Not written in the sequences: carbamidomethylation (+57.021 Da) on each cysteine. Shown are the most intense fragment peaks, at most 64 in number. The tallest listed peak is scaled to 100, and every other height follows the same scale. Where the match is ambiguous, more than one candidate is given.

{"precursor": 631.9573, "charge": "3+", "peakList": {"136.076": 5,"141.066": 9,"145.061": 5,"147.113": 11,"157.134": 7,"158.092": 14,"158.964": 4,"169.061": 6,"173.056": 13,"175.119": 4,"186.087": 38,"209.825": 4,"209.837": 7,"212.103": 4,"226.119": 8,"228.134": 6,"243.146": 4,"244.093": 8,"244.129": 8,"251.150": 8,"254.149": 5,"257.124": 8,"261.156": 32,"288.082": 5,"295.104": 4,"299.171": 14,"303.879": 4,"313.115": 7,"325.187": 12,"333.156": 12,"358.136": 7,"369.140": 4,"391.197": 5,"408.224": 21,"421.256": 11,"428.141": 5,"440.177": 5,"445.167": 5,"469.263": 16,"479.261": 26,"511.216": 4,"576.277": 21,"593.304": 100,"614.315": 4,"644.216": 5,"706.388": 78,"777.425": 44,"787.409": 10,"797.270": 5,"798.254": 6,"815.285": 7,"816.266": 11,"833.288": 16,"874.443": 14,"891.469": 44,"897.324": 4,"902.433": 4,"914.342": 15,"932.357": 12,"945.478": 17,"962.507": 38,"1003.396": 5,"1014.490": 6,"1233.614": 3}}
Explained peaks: a2 at 145.061, y1 at 147.113, internal AN-CO at 158.092, b2 at 173.056, internal AN at 186.087, internal IN at 228.134, y2-H2O at 243.146, b3 at 244.093, y2-NH3 at 244.129, internal ANA at 257.124, y2 at 261.156, internal DN[Deamidated]G at 288.082, internal NAI at 299.171, internal NAF at 333.156, b4 at 358.136, y3-NH3 at 391.197, y3 at 408.224, b5-NH3 at 428.141, b5 at 445.167, y4 at 479.261, y5-NH3 at 576.277, y5 at 593.304, b7-NH3 at 644.216, y6 at 706.388, y7 at 777.425, b9-H2O at 815.285, b9-NH3 at 816.266, b9 at 833.288, y8-NH3 at 874.443, y8 at 891.469, b10-H2O at 914.342, b10 at 932.357, y9-NH3 at 945.478, y9 at 962.507, b11 at 1003.396, y12 at 1233.614
ID: GDANSTDN[Deamidated]GVANAINAFNK
Posterior probability: 80%
Alternatives: none of these (20%)
Precursor neutral mass: 1892.850 Da

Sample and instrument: The sample was obtained from Nitrososphaera viennensis EN76. Sample conditions: strain: EN76; material: membrane fraction; medium: freshwater medium with ammonium chloride and pyruvate; setting: continuous bioreactor culture; extract: n-dodecyl-beta-D-maltoside solubilised membrane proteins, gel bands. Cleaved with trypsin. Run on Q Exactive HF. Fragment peaks have been charge-reduced to 1+ wherever their charge could be determined.